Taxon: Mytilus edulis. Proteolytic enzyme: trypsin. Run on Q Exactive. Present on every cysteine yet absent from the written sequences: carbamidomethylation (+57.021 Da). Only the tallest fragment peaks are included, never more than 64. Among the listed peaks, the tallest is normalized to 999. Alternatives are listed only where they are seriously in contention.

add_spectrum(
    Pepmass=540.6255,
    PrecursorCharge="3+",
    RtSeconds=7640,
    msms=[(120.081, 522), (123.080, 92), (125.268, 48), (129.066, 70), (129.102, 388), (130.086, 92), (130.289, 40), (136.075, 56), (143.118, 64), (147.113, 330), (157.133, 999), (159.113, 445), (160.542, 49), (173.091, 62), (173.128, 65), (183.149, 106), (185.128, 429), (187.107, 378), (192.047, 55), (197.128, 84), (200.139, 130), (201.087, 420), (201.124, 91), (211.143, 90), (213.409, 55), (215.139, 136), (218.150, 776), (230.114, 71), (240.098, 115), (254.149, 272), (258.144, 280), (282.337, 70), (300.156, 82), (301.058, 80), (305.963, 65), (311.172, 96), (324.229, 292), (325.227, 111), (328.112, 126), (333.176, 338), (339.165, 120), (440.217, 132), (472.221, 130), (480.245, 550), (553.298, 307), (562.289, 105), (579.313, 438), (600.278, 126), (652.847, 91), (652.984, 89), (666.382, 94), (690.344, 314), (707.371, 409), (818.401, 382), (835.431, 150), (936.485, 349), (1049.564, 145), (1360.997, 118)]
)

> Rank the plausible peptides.
ALSVAELTQQVFDAK
Estimated confidence: confident, 99%

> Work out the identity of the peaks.
147.113 [y1]; 218.150 [y2]; 333.176 [y3]; 480.245 [y4]; 579.313 [y5]; 707.371 [y6]; 835.431 [y7]; 936.485 [y8]; 1049.564 [y9]; 185.128 [b2]; 129.102 [y1-H2O]; 130.086 [y1-NH3]; 200.139 [y2-H2O]; 201.124 [y2-NH3]; 562.289 [y5-NH3]; 690.344 [y6-NH3]; 818.401 [y7-NH3]; 254.149 [b3-H2O]; 553.298 [b6-H2O]; 666.382 [b7-H2O]; 157.133 [a2]; 159.113 [int SV-CO]; 173.091 [int AE-CO]; 187.107 [int SV]; 197.128 [int LT-H2O]; 201.087 [int AE]; 215.139 [int LT]; 230.114 [int TQ]; 258.144 [int SVA]; 300.156 [int VAE]; 120.081 [imm. F]

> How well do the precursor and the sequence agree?
The m/z calculates to 540.6262, so the error is -1.2 ppm.

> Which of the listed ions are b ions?
b2.

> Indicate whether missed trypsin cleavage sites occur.
No missed sites.

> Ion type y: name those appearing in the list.
y1, y2, y3, y4, y5, y6, y7, y8 and y9.